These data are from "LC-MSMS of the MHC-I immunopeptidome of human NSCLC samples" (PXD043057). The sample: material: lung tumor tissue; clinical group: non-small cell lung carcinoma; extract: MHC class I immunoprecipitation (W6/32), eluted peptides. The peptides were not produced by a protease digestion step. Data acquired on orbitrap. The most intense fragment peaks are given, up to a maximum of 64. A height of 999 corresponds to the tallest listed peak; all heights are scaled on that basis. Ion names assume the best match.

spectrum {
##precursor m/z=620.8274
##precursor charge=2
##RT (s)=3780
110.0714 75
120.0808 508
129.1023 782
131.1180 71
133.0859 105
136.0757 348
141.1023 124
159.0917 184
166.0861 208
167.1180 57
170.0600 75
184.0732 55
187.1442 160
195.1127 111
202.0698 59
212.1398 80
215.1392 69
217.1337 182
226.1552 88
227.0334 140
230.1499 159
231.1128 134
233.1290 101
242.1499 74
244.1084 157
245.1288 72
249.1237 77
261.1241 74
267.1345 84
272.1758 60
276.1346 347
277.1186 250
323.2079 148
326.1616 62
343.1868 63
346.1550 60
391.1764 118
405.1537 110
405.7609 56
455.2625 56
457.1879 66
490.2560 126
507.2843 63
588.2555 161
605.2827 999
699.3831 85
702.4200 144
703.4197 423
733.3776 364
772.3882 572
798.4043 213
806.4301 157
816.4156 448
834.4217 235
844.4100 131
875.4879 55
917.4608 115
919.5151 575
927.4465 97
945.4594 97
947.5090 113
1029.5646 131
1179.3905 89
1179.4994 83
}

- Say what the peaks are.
  166.0861 (y1 +F) | 343.1868 (b2 +RW) | 490.2560 (b3 +F) | 605.2827 (b4 +D) | 733.3776 (b5 +K) | 834.4217 (b6 +T) | 947.5090 (b7 +L) | 276.1346 (y2-H2O) | 277.1186 (y2-NH3) | 326.1616 (b2-NH3) | 588.2555 (b4-NH3) | 816.4156 (b6-H2O) | 806.4301 (a6) | 919.5151 (a7) | 120.0808 (imm(F)) | 159.0917 (imm(W))

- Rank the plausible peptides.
  RWFDKTLQF (prob. 99%)

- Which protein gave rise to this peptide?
  Carnitine O-acetyltransferase (CRAT, P43155), residues 321 to 329.

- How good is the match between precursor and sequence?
  The theoretical m/z is 620.8273, which gives an error of +0.2 ppm.